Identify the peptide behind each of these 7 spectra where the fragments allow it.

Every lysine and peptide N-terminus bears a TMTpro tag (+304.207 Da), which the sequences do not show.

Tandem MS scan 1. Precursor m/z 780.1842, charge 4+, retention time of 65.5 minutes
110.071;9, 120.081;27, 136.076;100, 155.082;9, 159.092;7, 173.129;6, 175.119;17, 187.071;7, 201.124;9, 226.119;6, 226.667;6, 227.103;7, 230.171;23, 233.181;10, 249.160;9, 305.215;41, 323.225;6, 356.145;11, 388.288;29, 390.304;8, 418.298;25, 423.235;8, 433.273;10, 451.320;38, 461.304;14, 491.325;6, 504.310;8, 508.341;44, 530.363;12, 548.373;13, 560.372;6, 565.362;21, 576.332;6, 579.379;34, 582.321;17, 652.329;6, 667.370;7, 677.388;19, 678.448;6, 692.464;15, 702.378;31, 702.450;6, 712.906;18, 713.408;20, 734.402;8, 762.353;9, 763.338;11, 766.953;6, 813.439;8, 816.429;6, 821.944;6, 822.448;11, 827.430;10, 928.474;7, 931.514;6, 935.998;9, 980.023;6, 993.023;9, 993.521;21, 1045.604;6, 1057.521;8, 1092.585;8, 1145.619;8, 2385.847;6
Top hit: IMKGEADAMSLDGGYLYIAGK picked at isotope +2 [99%]
What each peak is: imm. Y 136.076, y2 508.341, tag ion 305.215, y1 451.320, y3 579.379, b1 418.298, b14^2 13C 993.521, b8^2 13C 713.408, b7^2 677.388, b8^2 712.906, y4 692.464, b10^2 13C 822.448, b14^2 993.023, b12^2 935.998, a1 390.304, b3^2 491.325, b10^2 821.944

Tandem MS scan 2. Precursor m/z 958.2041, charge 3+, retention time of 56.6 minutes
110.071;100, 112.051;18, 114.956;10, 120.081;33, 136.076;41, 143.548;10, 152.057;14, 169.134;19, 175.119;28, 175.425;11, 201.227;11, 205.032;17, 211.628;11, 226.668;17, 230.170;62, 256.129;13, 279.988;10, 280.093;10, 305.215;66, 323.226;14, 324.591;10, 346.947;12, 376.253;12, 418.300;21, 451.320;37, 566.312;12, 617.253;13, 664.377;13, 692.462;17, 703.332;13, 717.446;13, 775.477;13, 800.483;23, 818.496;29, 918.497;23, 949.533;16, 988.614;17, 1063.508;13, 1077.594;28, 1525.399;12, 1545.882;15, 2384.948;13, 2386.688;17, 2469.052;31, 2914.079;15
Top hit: LGELTMQLHPVADSSPAGAQIK picked at isotope +1 [90%]
What each peak is: imm. H 110.071, tag ion 305.215, y1 451.320, b5 818.496, b7 1077.594, b5-H2O 800.483, b1 418.300, y7 988.614, y3 692.462, b6 949.533, internal SPA 256.129, b4 717.446, b9^2 664.377

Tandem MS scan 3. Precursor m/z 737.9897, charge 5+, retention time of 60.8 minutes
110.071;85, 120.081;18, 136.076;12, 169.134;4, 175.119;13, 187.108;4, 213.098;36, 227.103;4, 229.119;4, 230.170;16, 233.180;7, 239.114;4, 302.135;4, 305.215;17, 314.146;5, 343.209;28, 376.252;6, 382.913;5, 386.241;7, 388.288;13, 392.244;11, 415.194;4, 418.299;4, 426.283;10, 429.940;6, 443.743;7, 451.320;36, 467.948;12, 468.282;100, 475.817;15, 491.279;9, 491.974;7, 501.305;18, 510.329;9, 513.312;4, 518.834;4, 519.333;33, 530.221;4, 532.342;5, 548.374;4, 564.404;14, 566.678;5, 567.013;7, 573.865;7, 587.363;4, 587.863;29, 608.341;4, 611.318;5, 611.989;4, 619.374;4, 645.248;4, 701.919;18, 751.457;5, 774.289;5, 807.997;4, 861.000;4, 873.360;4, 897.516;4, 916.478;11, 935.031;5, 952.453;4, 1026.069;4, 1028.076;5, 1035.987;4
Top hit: NKVSHIDVITAEMAKDFVEDDTTHG picked at isotope +1 [99%]
What each peak is: b7^3 468.282, imm. H 110.071, y2 213.098, b4^2 519.333, b5^2 587.863, b8^3 501.305, b7^2 701.919, imm. F 120.081, tag ion 305.215, b3^2 475.817, b5^3 392.244, b2^2 426.283, b4-H2O^2 510.329, b6^3 429.940, y3 314.146, b8^2 751.457, y7 774.289, internal AKD 619.374, internal ID 229.119, y6 645.248, y4 415.194, y16^2 1035.987, y5 530.221, internal TAE 302.135, internal TH 239.114, b9^2 807.997, y8 873.360, internal VS 187.108

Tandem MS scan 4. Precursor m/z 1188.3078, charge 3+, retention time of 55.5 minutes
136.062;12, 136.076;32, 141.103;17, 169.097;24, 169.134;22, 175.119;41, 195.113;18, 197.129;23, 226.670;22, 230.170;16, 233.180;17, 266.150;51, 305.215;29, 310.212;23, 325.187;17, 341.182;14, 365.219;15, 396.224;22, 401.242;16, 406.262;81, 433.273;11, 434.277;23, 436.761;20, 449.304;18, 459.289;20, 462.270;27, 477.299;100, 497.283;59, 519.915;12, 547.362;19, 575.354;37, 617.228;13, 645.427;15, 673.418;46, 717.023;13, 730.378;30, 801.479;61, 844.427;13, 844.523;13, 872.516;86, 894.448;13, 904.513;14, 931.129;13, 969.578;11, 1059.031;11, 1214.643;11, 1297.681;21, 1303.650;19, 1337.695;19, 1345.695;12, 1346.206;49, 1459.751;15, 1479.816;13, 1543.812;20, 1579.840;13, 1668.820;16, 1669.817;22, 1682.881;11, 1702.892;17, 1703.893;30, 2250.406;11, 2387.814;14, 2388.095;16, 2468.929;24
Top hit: TAPVQAPPAPVIVTETPEPAMTSGVYRPPGAR picked at isotope +1 [90%]
What each peak is: b2 477.299, b6 872.516, b1 406.262, b5 801.479, y5 497.283, internal APP 266.150, y26^2 13C 1346.206, b4 673.418, y1 175.119, internal PPAPVI 575.354, imm. Y 136.076, y14^2 730.378, tag ion 305.215, internal PPAPV 462.270, internal AP 169.097, internal PVI 310.212, internal PV 197.129, y16-NH3 13C 1669.817, internal APVQ 396.224, internal PV-CO 169.134, b2-H2O 459.289, a2 449.304, internal PP 195.113, internal PVQ 325.187, internal AP-CO 141.103, y16-NH3 1668.820, y14 1459.751, internal PAPV 365.219, a4 645.427, a6 844.523, y26^2 1345.695

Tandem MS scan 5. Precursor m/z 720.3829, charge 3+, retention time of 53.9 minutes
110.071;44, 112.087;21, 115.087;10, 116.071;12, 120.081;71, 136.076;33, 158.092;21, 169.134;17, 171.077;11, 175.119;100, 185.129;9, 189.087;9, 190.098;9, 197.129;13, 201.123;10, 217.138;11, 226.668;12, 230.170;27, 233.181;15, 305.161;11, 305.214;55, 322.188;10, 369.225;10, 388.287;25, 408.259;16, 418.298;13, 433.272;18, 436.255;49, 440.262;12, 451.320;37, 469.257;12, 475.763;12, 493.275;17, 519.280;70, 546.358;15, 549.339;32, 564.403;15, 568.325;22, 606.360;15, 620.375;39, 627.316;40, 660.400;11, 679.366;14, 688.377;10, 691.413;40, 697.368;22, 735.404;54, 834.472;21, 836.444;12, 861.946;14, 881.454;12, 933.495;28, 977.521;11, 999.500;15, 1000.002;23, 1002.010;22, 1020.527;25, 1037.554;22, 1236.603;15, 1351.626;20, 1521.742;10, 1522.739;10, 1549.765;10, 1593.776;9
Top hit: MIAAVDTDSPREVFFR picked at isotope +1 [99%]
What each peak is: y1 175.119, imm. F 120.081, y8^2 519.280, tag ion 305.214, b1 436.255, y10^2 627.316, b4 691.413, b3 620.375, b2 549.339, y7-NH3 933.495, y8-NH3 1020.527, y5 697.368, y4 568.325, y8 1037.554, y1-NH3 158.092, imm. R-NH3 112.087, y11-NH3 1351.626, a1 408.259, y10-NH3 1236.603, y15^2 861.946, y7^2 475.763, y3 469.257, y6-NH3 836.444, y2-NH3 305.161, y13-NH3 13C 1522.739, y2 322.188, y13-NH3 1521.742, internal IA 185.129

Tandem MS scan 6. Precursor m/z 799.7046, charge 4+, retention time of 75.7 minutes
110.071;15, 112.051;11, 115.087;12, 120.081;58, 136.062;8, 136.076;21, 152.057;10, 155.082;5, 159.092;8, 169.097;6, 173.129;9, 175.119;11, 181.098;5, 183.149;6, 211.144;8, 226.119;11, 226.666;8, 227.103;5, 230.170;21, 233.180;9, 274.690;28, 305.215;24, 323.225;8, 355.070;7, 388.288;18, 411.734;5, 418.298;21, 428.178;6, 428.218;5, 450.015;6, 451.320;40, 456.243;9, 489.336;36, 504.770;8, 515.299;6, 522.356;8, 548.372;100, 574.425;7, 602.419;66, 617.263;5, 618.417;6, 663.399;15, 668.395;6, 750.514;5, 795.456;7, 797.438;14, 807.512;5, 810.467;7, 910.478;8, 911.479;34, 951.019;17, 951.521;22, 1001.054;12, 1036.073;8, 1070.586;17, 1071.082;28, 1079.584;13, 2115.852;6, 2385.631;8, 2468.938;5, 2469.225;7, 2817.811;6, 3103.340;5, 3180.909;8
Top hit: LALPQSDASLLSRDEVASLLFDPK picked at isotope +2 [90%]
What each peak is: y2 548.372, b3 602.419, imm. F 120.081, y1 451.320, b2 489.336, b18-NH3^2 1071.082, y2^2 274.690, tag ion 305.215, b15^2 13C 951.521, b1 418.298, b15^2 951.019, b18-H2O^2 1070.586, y3 663.399, b18^2 1079.584, internal PQ 226.119, internal LP 211.144, b17^2 1036.073, y4 810.467, a3 574.425, internal LP-CO 183.149, internal PQSD 428.178

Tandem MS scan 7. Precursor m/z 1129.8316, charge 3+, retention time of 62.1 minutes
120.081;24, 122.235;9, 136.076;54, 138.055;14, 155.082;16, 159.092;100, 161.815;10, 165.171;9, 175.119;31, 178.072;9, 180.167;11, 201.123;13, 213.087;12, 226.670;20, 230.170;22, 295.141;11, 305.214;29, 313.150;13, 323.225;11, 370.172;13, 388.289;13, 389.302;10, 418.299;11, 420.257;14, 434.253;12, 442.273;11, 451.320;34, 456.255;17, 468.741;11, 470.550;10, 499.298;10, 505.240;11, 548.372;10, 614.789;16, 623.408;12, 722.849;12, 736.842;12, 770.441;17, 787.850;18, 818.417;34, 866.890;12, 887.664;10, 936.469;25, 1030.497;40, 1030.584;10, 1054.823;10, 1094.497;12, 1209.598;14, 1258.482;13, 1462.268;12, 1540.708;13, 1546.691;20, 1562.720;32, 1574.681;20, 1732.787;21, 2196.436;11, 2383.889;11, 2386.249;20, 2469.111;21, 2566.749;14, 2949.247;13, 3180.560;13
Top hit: TRDGSDYEGWCWPGSAGYPDFTNPTM[+15.9949]R picked at isotope +1 [60%]
What each peak is: imm. W 159.092, imm. Y 136.076, y9-CH4SO 1030.497, y7-CH4SO 818.417, y15-CH4SO 1562.720, y1 175.119, tag ion 305.214, b6 936.469, imm. F 120.081, a11 1546.691, b11 1574.681, b11^2 787.850, y4-CH4SO 456.255, b8^2 614.789, internal PGSAG 370.172, internal TNP 313.150, y9 1094.497, y13^2 736.842, internal TNP-H2O 295.141, b6^2 468.741

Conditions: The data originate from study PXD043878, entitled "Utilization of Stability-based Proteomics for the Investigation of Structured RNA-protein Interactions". The sample under study is from Homo sapiens. The enzyme used for digestion was trypsin. Spectra were acquired by HCD fragmentation; the instrument was Orbitrap Exploris 480.